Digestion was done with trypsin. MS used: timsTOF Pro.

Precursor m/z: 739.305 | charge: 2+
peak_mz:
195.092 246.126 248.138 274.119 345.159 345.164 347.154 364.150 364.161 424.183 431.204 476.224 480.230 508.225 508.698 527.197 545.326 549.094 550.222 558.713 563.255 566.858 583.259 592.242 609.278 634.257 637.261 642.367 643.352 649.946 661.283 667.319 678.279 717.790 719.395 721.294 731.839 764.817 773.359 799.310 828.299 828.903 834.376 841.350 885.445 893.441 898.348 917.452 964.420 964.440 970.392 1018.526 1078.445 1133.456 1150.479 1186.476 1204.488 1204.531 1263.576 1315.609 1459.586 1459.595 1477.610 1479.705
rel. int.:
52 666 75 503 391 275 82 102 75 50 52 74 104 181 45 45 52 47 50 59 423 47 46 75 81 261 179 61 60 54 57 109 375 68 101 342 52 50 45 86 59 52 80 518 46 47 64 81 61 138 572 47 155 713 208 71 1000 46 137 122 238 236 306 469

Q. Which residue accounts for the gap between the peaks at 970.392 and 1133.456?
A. Taking the difference yields 163.064, in agreement with tyrosine (Y), residue mass 163.063.

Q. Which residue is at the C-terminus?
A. The residue is arginine (R).

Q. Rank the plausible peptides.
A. C[+57.0215]IAYEYDSWDR [0.99]

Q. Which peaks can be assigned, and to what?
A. 476.224 y3; 563.255 y4; 678.279 y5; 841.350 y6; 970.392 y7; 1133.456 y8; 1204.488 y9; 274.119 b2; 345.159 b3; 508.225 b4; 637.261 b5; 558.713 y8-NH3++; 1186.476 y9-H2O; 246.126 a2; 480.230 a4; 1477.610 parent; 364.150 AYE internal
Probably mixed in: VILADEISPDSC[+57.0215]R (2+, m/z 737.86): 634.257 y5; 721.294 y6; 834.376 y7; 1078.445 y9